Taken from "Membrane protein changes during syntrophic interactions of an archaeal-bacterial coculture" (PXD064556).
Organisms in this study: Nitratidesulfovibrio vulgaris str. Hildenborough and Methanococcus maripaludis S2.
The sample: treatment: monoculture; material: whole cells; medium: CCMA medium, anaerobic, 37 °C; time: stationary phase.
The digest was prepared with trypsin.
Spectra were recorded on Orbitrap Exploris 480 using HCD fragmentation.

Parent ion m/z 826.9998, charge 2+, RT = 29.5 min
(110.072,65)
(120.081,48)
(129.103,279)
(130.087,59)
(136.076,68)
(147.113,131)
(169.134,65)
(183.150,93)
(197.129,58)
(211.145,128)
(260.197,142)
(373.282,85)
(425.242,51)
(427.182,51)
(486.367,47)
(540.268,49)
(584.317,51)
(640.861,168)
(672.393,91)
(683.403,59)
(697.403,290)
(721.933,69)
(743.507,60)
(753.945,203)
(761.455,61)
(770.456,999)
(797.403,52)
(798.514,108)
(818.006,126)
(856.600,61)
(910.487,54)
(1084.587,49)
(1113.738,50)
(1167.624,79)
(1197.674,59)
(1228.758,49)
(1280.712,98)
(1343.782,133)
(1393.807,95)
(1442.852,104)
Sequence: IPVDDEKLKEILLK - low, 50%; LPVDDEKLKEILLK - low, 50%
Fragment ions for the first candidate:
(110.072,65) = ?
(120.081,48) = ?
(129.103,279) = y1-H2O
(130.087,59) = y1-NH3
(136.076,68) = ?
(147.113,131) = y1
(169.134,65) = internal-PV-CO
(183.150,93) = a2
(197.129,58) = internal-PV
(211.145,128) = b2
(260.197,142) = y2
(373.282,85) = y3
(425.242,51) = b4
(427.182,51) = internal-PVDD
(486.367,47) = y4
(540.268,49) = b5
(584.317,51) = b10 2+
(640.861,168) = b11 2+
(672.393,91) = y11 2+
(683.403,59) = ?
(697.403,290) = b12 2+
(721.933,69) = y12 2+
(743.507,60) = y6
(753.945,203) = b13 2+
(761.455,61) = y13-H2O 2+
(770.456,999) = y13 2+
(797.403,52) = b7
(798.514,108) = ?
(818.006,126) = ?
(856.600,61) = ?
(910.487,54) = b8
(1084.587,49) = ?
(1113.738,50) = y9
(1167.624,79) = b10
(1197.674,59) = ?
(1228.758,49) = y10
(1280.712,98) = b11
(1343.782,133) = y11
(1393.807,95) = b12
(1442.852,104) = y12